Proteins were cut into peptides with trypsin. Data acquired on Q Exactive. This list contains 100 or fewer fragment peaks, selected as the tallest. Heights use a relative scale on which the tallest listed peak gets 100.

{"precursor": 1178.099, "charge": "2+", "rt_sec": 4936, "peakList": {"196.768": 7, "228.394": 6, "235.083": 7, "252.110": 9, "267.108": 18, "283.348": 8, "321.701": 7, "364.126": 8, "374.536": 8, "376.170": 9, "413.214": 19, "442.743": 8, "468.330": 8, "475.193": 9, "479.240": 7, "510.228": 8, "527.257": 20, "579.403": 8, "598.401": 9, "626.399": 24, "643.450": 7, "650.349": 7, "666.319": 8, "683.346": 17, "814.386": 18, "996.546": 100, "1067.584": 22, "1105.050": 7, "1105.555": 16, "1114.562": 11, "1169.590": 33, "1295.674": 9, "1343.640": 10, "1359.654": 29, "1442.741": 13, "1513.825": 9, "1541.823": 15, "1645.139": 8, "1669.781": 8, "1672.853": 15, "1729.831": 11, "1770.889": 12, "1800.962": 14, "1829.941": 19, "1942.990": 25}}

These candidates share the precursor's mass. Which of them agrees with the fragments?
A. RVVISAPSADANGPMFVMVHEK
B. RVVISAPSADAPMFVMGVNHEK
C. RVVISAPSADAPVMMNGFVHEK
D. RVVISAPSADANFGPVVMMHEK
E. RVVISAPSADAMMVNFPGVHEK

Candidate B. Looking at matched b and y ions, we get 9 for A, 15 for B, 9 for C, 9 for D and 9 for E.

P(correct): 0.99
Fragment assignments: {"413.214": "y3+", "527.257": "y4+", "683.346": "y6+", "814.386": "y7+", "1359.654": "y12+", "468.330": "b4+", "626.399": "b6+", "996.546": "b10+", "1067.584": "b11+", "1295.674": "b13+", "1442.741": "b14+", "1541.823": "b15+", "1672.853": "b16+", "1942.990": "b19+", "1105.050": "b21++", "510.228": "y4-NH3+", "666.319": "y6-NH3+", "598.401": "a6+", "1513.825": "a15+", "1169.590": "prec-NH3++", "252.110": "NH internal", "267.108": "HE internal", "376.170": "PMF internal", "1105.555": "b21++ M+1"}